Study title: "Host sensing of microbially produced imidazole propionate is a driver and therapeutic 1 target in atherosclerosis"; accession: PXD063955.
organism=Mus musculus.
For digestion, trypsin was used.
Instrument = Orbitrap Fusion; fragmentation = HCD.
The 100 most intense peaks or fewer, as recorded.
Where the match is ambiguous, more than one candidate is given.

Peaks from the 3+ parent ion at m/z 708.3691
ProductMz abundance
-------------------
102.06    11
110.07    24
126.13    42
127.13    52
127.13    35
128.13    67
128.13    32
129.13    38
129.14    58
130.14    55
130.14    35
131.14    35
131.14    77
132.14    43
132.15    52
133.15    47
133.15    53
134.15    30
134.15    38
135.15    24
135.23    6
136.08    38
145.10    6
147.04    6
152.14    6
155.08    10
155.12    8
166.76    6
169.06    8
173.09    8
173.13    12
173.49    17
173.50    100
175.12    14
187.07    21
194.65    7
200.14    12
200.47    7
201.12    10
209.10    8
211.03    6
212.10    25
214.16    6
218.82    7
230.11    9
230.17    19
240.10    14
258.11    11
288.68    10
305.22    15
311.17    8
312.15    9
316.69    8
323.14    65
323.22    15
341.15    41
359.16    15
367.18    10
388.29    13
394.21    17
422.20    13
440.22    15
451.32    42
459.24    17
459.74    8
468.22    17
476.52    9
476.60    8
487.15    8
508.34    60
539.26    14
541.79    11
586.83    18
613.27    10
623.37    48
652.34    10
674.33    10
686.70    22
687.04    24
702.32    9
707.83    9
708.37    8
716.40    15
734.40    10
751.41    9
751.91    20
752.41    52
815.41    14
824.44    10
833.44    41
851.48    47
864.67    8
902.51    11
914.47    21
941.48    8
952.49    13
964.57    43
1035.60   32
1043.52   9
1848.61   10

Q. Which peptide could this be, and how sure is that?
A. EGATVYATGTHALVEDGK[TMTpro], near certain

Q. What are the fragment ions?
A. [(102.06, "a1"), (110.07, "imm. H"), (126.13, "reporter ion"), (127.13, "reporter ion"), (127.13, "reporter ion"), (128.13, "reporter ion"), (128.13, "reporter ion"), (129.13, "reporter ion"), (129.14, "reporter ion"), (130.14, "reporter ion"), (130.14, "reporter ion"), (131.14, "reporter ion"), (131.14, "reporter ion"), (132.14, "reporter ion"), (132.15, "reporter ion"), (133.15, "reporter ion"), (133.15, "reporter ion"), (134.15, "reporter ion"), (134.15, "reporter ion"), (135.15, "reporter ion"), (136.08, "imm. Y"), (145.10, "internal AT-CO"), (155.08, "internal AT-H2O"), (169.06, "b2-H2O"), (173.09, "internal AT"), (173.13, "internal TV-CO"), (187.07, "b2"), (201.12, "internal TV"), (209.10, "internal HA"), (230.11, "a3"), (240.10, "b3-H2O"), (258.11, "b3"), (305.22, "cleaved tag"), (341.15, "b4-H2O"), (359.16, "b4"), (367.18, "internal GTHA"), (440.22, "b5-H2O"), (451.32, "y1"), (508.34, "y2"), (586.83, "y8++"), (623.37, "y3"), (708.37, "precursor+++"), (716.40, "y11++"), (734.40, "y4-H2O"), (751.91, "y12++"), (752.41, "y4"), (824.44, "y13-H2O++"), (833.44, "y13++"), (851.48, "y5"), (964.57, "y6"), (1035.60, "y7")]

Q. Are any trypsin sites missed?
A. None present.

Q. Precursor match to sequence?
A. Computed m/z 708.3695, giving -0.6 ppm error.

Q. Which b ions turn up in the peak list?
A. b2, b3 and b4.